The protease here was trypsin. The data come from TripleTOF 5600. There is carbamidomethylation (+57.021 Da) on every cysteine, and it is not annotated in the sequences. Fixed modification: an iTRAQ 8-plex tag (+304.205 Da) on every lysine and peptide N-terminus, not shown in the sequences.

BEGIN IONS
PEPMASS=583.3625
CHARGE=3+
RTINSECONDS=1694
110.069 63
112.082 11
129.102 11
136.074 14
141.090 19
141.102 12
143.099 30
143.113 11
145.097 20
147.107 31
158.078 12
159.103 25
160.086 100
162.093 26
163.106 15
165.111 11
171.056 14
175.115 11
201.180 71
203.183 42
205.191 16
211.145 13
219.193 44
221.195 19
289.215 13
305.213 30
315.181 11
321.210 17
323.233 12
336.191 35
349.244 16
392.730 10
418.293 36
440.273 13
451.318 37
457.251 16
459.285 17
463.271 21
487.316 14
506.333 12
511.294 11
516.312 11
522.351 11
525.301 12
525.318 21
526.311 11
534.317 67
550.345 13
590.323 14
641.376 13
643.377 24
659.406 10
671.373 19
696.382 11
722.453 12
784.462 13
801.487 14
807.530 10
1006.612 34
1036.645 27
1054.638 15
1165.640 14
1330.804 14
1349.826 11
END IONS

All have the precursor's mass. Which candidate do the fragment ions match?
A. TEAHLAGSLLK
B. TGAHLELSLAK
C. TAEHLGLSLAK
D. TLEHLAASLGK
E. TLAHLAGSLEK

Best fit: B

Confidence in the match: highly likely, 90%
Marked peaks: b3 534.317, imm. H 110.069, y1 451.318, b4 2+ 336.191, tag ion 305.213, y9 2+ 643.377, b2 463.271, b4 671.373, b6 2+ 457.251, b5 784.462, y4 722.453, b3-H2O 516.312, y2 522.351, b5 2+ 392.730